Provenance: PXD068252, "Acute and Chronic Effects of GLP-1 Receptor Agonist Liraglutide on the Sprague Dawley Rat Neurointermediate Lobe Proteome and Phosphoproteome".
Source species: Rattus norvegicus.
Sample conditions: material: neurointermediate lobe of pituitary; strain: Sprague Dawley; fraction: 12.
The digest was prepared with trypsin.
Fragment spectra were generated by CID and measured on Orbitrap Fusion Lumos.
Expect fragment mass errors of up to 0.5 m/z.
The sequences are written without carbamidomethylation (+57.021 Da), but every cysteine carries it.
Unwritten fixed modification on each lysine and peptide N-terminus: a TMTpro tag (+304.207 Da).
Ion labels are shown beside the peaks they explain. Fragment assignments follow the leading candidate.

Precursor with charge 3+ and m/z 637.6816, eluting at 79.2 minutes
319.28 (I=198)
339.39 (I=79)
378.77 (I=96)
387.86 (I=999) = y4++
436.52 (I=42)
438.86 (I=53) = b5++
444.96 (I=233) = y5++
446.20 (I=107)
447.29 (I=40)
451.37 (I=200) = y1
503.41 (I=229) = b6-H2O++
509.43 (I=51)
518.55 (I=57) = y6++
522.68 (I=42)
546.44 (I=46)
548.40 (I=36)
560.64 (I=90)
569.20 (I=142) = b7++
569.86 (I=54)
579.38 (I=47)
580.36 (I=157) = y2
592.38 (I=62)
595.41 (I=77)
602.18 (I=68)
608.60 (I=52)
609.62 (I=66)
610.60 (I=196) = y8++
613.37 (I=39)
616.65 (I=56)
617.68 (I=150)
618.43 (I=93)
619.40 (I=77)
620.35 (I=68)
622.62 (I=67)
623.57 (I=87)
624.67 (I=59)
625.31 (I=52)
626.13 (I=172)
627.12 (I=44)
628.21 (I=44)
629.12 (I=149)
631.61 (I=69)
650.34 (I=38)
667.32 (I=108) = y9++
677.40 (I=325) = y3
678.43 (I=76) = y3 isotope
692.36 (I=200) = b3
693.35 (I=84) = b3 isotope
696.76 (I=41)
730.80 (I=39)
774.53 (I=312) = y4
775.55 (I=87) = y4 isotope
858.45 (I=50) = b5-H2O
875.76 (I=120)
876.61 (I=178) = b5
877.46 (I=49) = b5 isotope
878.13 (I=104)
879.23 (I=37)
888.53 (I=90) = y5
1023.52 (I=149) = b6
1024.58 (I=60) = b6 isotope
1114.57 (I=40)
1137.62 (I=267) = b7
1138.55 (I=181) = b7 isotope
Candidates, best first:
1. CLNPSFNPPEK 99%
Mods: only the fixed ones; Chemical formula: C73[13C]14H137N17[15N]4O24S; Measured neutral mass: 1910.023 Da